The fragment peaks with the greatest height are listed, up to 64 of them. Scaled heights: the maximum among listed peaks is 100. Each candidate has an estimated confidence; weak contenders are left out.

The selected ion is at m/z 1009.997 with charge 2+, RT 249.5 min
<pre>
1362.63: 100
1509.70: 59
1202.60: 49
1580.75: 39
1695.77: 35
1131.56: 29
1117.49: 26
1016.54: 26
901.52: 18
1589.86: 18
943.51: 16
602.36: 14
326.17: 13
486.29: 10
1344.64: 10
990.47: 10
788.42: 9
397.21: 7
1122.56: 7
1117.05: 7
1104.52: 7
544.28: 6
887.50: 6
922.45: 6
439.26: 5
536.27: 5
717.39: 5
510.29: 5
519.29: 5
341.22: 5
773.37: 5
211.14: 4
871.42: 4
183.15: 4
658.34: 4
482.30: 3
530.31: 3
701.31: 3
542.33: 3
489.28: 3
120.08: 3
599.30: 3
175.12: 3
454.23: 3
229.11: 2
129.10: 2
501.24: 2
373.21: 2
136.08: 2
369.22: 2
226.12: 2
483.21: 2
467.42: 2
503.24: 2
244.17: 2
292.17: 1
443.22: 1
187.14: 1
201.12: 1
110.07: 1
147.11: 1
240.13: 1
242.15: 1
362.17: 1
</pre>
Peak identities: 175.12 = y1 | 489.28 = y5 | 602.36 = y6 | 717.39 = y7 | 788.42 = y8 | 901.52 = y9 | 1016.54 = y10 | 1131.56 = y11 | 1202.60 = y12 | 1362.63 = y13 | 1509.70 = y14 | 1580.75 = y15 | 1695.77 = y16 | 211.14 = b2 | 439.26 = b4 | 510.29 = b5 | 1344.64 = y13-H2O | 183.15 = a2 | 482.30 = a5 | 201.12 = internal-LS | 326.17 = internal-PLD | 397.21 = internal-PLDA | 544.28 = internal-PLDAF | 120.08 = immonium F
Rank 1: LPLDAFC[Carbamidomethyl]ADDLADLSGAVR
ID confidence: 0.99
Mods: carbamidomethylation on C7
Theoretical neutral mass: 2017.9779 Da
Intensity explained: 71%
Bond coverage: 14 of 18
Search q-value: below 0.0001
Observed mass: 2017.979 Da
Order not shown by the fragments: L1-P2, S15-V18

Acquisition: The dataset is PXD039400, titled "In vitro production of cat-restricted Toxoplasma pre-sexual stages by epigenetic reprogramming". The study covers Homo sapiens and Toxoplasma gondii RH. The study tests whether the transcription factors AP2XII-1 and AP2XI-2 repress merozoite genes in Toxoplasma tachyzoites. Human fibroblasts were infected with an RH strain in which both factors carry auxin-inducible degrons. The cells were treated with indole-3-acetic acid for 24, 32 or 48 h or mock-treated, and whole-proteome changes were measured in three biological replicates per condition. Conditions of this sample: strain: RH AP2XII-1 mAID / AP2XI-2 mAID; material: infected human foreskin fibroblast cells; genotype: AP2XII-1 and AP2XI-2 conditional double knockdown (auxin-inducible degron); treatment: indole-3-acetic acid (AP2 depletion); time: 48 h; medium: DMEM with 10% fetal bovine serum. For digestion, trypsin was used. Acquisition was done on Q Exactive HF.